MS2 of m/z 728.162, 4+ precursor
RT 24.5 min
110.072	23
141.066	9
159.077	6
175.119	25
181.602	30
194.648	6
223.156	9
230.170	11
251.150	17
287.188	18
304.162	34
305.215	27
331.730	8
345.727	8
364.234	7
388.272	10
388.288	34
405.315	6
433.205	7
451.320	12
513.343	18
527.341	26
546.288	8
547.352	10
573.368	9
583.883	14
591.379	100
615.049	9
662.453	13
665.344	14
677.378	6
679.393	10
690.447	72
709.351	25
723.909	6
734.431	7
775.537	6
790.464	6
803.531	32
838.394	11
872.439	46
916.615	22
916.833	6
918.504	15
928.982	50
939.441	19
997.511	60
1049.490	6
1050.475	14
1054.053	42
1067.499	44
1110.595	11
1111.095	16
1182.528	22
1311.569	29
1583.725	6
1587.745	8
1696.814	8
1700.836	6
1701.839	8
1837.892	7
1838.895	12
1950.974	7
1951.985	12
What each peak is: 110.072 -> imm H, 141.066 -> b_2-H2O, 159.077 -> b_2, 175.119 -> y_1, 223.156 -> internal-LH-CO, 251.150 -> internal-LH, 287.188 -> b_3-H2O²⁺, 304.162 -> y_2, 305.215 -> whole tag, 345.727 -> b_4²⁺, 364.234 -> internal-ILH, 433.205 -> y_3, 527.341 -> b_7²⁺, 546.288 -> y_4, 573.368 -> b_3-H2O, 583.883 -> b_8²⁺, 591.379 -> b_3, 615.049 -> b_11³⁺, 662.453 -> a_4, 665.344 -> y_13³⁺, 677.378 -> internal-K(+304.21)ED, 690.447 -> b_4, 709.351 -> y_5, 723.909 -> prec-NH3⁴⁺, 734.431 -> b_14³⁺, 775.537 -> a_5, 790.464 -> internal-LK(+304.21)ED, 803.531 -> b_5, 838.394 -> y_6, 872.439 -> y_11²⁺, 916.615 -> b_6, 928.982 -> y_12²⁺, 939.441 -> y_7, 997.511 -> y_13²⁺, 1049.490 -> y_8-H2O, 1050.475 -> y_8-NH3, 1054.053 -> y_14²⁺, 1067.499 -> y_8, 1110.595 -> y_15²⁺, 1111.095 -> y_15²⁺ M+1, 1182.528 -> y_9, 1311.569 -> y_10
Candidate peptides: {"GTK(+304.21)VILHLK(+304.21)EDQTEYLEER": "very high, 99%"}
Elemental formula: C117[13C]14H215N29[15N]4O40
Intensity explained: 79%
Bonds covered: 17 of 18
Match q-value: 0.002
Neutral mass: 2908.619 Da
Order not fixed by the main ion series: G1-T2

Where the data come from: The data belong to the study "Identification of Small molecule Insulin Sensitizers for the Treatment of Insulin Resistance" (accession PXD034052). The biological source of the sample is Mus musculus. Conditions of this sample: multiplex: pooled TMTpro-16plex channels of mixed experimental conditions. The digesting enzyme was trypsin. Mass spectrometer: Orbitrap Eclipse. Fragmentation method: HCD.